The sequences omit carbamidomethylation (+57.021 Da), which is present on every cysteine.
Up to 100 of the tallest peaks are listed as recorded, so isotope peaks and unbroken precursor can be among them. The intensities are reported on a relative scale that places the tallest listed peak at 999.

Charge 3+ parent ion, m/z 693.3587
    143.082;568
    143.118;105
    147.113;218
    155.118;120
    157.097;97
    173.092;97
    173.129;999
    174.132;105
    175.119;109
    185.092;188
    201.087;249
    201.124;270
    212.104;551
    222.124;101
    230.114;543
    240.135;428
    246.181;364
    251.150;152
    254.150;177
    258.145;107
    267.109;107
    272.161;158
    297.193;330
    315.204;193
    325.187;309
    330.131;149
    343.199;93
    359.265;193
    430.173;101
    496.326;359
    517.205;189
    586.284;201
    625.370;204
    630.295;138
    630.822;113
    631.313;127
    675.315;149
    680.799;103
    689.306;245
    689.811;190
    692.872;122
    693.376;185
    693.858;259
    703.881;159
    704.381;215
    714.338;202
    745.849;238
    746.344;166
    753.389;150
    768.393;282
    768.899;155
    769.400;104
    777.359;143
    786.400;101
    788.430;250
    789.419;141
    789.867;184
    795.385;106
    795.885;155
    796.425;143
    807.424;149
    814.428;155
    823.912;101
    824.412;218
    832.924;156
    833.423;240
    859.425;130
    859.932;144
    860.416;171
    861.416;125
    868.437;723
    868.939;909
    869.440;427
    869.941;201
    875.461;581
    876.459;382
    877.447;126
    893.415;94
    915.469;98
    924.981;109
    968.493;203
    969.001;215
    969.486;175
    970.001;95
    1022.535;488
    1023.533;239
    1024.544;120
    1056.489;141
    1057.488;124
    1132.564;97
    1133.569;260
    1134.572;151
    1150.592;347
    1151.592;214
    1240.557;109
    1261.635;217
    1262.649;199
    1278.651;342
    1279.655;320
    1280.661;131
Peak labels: 147.113 (y1 +K), 246.181 (y2 +V), 359.265 (y3 +I), 496.326 (y4 +H), 625.370 (y5 +E), 788.430 (y6 +Y), 875.461 (y7 +S), 1022.535 (y8 +F), 1150.592 (y9 +Q), 1278.651 (y10 +Q), 703.881 (y11++ +K), 768.393 (y12++ +E), 832.924 (y13++ +E), 868.437 (y14++ +A), 924.981 (y15++ +I), 968.493 (y16++ +S), 143.082 (b2 +AA), 230.114 (b3 +S), 343.199 (b4 +I), 860.416 (b15++), 1133.569 (y9-NH3), 1261.635 (y10-NH3), 630.822 (y10-H2O++), 631.313 (y10-NH3++), 823.912 (y13-H2O++), 824.412 (y13-NH3++), 859.425 (y14-H2O++), 212.104 (b3-H2O), 325.187 (b4-H2O), 315.204 (a4), 173.092 (AE-CO internal), 173.129 (SI-CO internal), 201.087 (AE internal), 201.124 (SI internal), 240.135 (EK-H2O internal), 251.150 (HI internal), 254.150 (ASI-H2O internal), 258.145 (EK internal), 267.109 (EH internal), 272.161 (ASI internal), 330.131 (AEE internal), 430.173 (YEH internal), 517.205 (SYEH internal), 174.132 (SI-CO internal isotope), 704.381 (y11++ isotope), 768.899 (y12++ isotope), 769.400 (y12++ 2nd isotope), 833.423 (y13++ isotope), 859.932 (y14-H2O++ isotope), 868.939 (y14++ isotope), 869.440 (y14++ 2nd isotope), 869.941 (y14++ 3rd isotope), 876.459 (y7 isotope), 969.001 (y16++ isotope), 1023.533 (y8 isotope), 1024.544 (y8 2nd isotope), 1134.572 (y9-NH3 isotope), 1151.592 (y9 isotope), 1279.655 (y10 isotope), 1280.661 (y10 2nd isotope)
Assignment: AASIAEEKQQFSYEHIVK, probability 0.99
Theoretical neutral mass: 2077.0480 Da; Bond coverage: 16 of 17; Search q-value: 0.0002; Measured neutral mass: 2077.054 Da

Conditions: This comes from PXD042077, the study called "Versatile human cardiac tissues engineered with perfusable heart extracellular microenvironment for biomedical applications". In terms of species, the sample is from Sus scrofa domesticus. Recorded for this sample: material: decellularized heart extracellular matrix hydrogel. Proteolysis: trypsin. Spectra from Q Exactive HF, fragmentation method HCD.